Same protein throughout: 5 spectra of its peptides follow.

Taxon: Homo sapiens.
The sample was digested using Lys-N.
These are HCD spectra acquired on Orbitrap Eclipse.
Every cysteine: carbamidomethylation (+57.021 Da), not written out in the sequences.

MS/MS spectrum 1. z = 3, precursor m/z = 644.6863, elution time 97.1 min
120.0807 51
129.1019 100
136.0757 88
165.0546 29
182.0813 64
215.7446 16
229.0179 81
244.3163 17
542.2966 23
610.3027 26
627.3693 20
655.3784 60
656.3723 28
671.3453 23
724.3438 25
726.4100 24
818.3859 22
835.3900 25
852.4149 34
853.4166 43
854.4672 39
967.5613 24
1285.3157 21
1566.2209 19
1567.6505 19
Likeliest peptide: KDNALLAQLIQDKLDAY
P(correct): 99%
Fragment ions: {"immonium Y": 136.0757, "y1+": 182.0813, "b6+": 655.3784, "b8+": 854.4672, "y7+": 852.4149, "y7-NH3+": 835.3900, "y6+": 724.3438, "b7+": 726.4100, "b9+": 967.5613, "b5+": 542.2966}

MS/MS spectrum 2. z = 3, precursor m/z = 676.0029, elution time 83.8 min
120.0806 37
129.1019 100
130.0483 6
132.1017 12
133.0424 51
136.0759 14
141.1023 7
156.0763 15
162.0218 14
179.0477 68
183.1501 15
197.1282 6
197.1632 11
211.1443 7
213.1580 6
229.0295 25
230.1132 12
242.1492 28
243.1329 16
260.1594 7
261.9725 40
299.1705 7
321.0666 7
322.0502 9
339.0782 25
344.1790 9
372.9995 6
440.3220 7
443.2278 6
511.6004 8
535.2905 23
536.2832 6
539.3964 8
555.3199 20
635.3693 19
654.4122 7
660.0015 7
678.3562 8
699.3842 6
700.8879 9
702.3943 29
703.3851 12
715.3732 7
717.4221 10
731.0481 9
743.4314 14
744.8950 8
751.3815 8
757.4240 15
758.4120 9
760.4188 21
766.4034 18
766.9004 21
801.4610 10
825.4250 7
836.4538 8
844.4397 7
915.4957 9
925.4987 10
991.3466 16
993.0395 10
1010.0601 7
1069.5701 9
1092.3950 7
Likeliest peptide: KVLVVDQLSMRMLSSCC
P(correct): 99%
Fragment ions: {"y1+": 179.0477, "immonium C(cam)": 133.0424, "y2+": 339.0782, "b11++": 635.3693, "b13++": 757.4240, "b12++": 700.8879, "y2-H2O+": 321.0666, "b6+": 654.4122, "b2-NH3+": 211.1443, "b4+": 440.3220}

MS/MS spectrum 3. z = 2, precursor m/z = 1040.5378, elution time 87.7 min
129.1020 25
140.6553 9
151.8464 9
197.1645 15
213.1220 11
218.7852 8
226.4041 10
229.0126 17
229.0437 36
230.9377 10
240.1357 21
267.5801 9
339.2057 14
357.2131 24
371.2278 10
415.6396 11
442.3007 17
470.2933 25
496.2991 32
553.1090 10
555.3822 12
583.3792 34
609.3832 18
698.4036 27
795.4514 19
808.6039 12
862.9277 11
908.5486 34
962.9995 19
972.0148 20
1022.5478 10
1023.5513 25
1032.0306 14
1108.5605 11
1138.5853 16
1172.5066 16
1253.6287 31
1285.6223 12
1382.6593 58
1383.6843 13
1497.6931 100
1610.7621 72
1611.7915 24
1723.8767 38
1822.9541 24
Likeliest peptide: KEVLLDEDDDLWIALRH
P(correct): 99%
Fragment ions: {"y12+": 1497.6931, "y13+": 1610.7621, "y11+": 1382.6593, "y14+": 1723.8767, "y7+": 908.5486, "b5+": 583.3792, "y4+": 496.2991, "y10+": 1253.6287, "b6+": 698.4036, "b4+": 470.2933, "b3+": 357.2131, "y15+": 1822.9541, "b2-H2O+": 240.1357, "y6+": 795.4514, "b16++": 962.9995, "y5+": 609.3832, "a4+": 442.3007, "y9+": 1138.5853, "parent-NH3++": 1032.0306, "b3-H2O+": 339.2057, "a5+": 555.3822, "b11+": 1285.6223}

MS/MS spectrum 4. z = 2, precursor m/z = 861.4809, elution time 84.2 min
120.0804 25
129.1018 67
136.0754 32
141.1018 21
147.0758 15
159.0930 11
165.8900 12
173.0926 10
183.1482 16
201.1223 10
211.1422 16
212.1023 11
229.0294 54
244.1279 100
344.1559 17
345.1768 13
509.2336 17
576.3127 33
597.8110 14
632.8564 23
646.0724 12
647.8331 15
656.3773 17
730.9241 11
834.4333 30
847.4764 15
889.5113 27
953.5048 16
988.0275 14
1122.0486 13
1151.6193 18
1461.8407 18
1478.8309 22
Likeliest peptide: KWEVLIGSTHILTPQ
P(correct): 99%
Fragment ions: {"y2+": 244.1279, "b10++": 576.3127, "b11++": 632.8564, "b13+": 1478.8309, "b10+": 1151.6193, "b5+": 656.3773, "y9+": 953.5048, "y1+": 147.0758, "y3+": 345.1768, "immonium W": 159.0930, "b13-H2O++": 730.9241}

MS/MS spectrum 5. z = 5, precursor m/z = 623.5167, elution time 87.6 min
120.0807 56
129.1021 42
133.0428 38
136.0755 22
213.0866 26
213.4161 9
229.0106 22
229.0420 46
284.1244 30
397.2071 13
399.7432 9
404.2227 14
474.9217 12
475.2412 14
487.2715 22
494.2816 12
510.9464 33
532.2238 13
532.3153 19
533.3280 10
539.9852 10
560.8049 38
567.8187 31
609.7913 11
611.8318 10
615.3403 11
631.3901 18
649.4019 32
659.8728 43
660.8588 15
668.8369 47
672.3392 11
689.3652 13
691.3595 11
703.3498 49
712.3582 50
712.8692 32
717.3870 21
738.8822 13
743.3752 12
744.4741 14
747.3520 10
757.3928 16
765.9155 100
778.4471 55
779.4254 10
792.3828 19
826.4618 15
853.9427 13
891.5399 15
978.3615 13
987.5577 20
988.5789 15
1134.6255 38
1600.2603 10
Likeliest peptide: KYRAAHVFFTDSCPDALFNELVKSRAA
P(correct): 99%
Fragment ions: {"y14++": 765.9155, "immonium F": 120.0807, "b12++": 712.3582, "b12-H2O++": 703.3498, "b11++": 668.8369, "y12++": 659.8728, "y10+": 1134.6255, "b9++": 560.8049, "immonium C(cam)": 133.0428, "y14+++": 510.9464, "y10++": 567.8187, "internal PDA": 284.1244, "internal PD": 213.0866, "b8++": 487.2715, "immonium Y": 136.0755, "y13++": 717.3870, "y9+": 987.5577, "b13++": 792.3828, "y5+": 532.3153, "y6+": 631.3901, "y14-NH3++": 757.3928, "b7+": 826.4618, "y4+": 404.2227, "y7+": 744.4741, "b12+++": 475.2412, "internal PDAL": 397.2071, "y9++": 494.2816}

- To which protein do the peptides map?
  Syntaxin-binding protein 1 (STXBP1, P61764).

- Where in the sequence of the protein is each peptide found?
  KVLVVDQLSMRMLSSCC (29-45), KYRAAHVFFTDSCPDALFNELVKSRAA (98-124), KDNALLAQLIQDKLDAY (196-212), KEVLLDEDDDLWIALRH (277-293), KWEVLIGSTHILTPQ (562-576).

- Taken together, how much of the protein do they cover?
  They cover 93 of 594 residues (16%).